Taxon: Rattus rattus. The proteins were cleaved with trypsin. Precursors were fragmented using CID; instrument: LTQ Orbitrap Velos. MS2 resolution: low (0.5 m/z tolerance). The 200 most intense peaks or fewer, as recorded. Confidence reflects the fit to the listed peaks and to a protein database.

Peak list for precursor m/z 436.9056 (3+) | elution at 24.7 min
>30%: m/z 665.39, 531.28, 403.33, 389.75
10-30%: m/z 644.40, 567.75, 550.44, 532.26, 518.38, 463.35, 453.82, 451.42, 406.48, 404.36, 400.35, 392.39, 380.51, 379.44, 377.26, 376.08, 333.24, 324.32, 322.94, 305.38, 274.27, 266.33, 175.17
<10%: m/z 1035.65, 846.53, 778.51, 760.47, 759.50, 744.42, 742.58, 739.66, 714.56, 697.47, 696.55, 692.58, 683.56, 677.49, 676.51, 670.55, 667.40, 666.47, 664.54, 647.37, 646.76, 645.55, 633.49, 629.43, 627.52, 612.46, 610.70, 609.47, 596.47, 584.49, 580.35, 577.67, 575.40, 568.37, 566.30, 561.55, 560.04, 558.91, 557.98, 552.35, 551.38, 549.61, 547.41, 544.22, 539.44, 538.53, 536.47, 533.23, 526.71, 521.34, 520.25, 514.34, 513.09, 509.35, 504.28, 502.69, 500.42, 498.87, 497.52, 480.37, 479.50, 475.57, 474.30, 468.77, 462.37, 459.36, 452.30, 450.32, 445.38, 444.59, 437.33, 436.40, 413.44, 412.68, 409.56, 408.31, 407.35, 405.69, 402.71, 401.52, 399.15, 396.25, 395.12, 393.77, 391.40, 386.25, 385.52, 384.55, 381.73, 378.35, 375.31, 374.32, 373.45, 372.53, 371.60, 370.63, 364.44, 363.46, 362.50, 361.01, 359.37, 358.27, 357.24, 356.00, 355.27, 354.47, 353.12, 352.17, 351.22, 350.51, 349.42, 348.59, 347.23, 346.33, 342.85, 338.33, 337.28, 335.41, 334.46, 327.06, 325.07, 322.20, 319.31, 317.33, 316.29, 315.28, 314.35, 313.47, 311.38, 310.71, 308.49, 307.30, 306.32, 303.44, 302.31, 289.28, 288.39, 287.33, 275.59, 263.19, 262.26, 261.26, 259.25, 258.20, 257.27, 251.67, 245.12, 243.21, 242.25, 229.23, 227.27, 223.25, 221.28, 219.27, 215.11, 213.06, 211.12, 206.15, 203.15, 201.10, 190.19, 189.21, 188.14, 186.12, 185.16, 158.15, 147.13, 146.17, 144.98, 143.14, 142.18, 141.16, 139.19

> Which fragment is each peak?
175.17 y1 +R
274.27 y2 +V
403.33 y3 +E
531.28 y4 +Q
266.33 y4++
644.40 y5 +L
322.94 y5++
759.50 y6 +D
380.51 y6++
846.53 y7 +S
392.39 b1 +[iTRAQ8plex]-S
463.35 b2 +A
550.44 b3 +S
665.39 b4 +D
333.24 b4++
778.51 b5 +L
389.75 b5++
453.82 b6++ +Q
1035.65 b7 +E
518.38 b7++
567.75 b8++ +V
514.34 y4-NH3
647.37 b4-H2O
324.32 b4-H2O++
509.35 b7-H2O++
404.36 y3 13C
532.26 y4 13C
551.38 b3 13C
645.55 y5 13C
666.47 b4 13C

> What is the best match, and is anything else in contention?
[iTRAQ8plex]-SASDLQEVR 0.99

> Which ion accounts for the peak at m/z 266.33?
At m/z 266.33: y4++, corresponding to the last 4 residues (QEVR), charge 2+.

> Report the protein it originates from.
Zinc finger ZZ-type and EF-hand domain containing 1 (Zzef1, D3ZG78, Rattus norvegicus), residues 324 to 332 (not unique: other genes encoding it, 1).

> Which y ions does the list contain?
y1, y2, y3, y4, y5, y6 and y7.

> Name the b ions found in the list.
b1, b2, b3, b4, b5, b6, b7 and b8.